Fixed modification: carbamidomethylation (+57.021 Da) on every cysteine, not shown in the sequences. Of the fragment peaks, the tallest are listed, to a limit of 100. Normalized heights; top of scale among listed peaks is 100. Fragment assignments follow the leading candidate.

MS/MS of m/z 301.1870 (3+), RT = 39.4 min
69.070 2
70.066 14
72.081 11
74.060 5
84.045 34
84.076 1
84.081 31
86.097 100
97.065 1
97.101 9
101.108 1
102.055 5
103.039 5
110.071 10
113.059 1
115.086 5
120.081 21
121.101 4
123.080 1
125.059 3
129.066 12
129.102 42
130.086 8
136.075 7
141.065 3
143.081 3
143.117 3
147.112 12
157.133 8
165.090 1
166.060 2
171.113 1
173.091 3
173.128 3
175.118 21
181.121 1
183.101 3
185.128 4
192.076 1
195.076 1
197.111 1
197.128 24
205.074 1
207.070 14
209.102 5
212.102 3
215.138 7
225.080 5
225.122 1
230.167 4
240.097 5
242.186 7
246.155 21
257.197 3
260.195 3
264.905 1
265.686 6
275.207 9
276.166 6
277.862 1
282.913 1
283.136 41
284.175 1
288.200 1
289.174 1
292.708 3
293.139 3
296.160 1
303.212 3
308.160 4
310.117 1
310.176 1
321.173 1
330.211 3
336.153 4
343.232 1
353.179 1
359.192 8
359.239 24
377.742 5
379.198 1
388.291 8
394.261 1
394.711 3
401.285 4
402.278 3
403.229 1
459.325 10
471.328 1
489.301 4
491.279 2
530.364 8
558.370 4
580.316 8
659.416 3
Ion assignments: nothing assigned
Proposed peptide: no peptide assigned

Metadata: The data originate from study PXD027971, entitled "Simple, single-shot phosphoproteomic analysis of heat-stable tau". Organisms in this study: Macaca mulatta and Rattus norvegicus. Conditions of this sample: material: dorsolateral prefrontal cortex; time: 15.5 years of age; age group: young; extract: heat-stable fraction, total lysate (unenriched). Protease: trypsin. MS/MS acquired on Q Exactive.